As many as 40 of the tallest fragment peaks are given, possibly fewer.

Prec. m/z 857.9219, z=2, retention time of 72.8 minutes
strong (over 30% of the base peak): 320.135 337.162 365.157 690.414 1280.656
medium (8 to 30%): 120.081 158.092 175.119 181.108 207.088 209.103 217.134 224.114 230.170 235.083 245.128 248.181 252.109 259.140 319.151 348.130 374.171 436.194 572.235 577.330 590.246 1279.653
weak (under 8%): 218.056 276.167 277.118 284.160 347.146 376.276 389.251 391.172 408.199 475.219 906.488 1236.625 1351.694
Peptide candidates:
  (+42.01)-ANHAPFETDISTLTR, probability 99%
Calculated mass: 1713.8322 Da | Explained intensity: 80% | Bond coverage: 8 of 14 | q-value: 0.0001
Peaks accounted for: 175.119 y1; 276.167 y2; 389.251 y3; 577.330 y5; 690.414 y6; 906.488 y8; 1279.653 y11; 365.157 b3; 436.194 b4; 158.092 y1-NH3; 259.140 y2-NH3; 347.146 b3-H2O; 348.130 b3-NH3; 337.162 a3; 408.199 a4; 181.108 internal HA-CO; 209.103 internal HA; 217.134 internal PF-CO; 224.114 internal NH-CO; 245.128 internal PF; 252.109 internal NH; 277.118 internal FE; 374.171 internal PFE; 475.219 internal PFET; 590.246 internal PFETD; 120.081 Imm-F; 1280.656 y11 M+1

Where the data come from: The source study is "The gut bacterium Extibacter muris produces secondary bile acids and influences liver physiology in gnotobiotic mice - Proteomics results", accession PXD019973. The biological source of the sample is Mus musculus. Sample conditions: material: liver. Proteolysis was carried out with trypsin. MS/MS acquired on Q Exactive HF.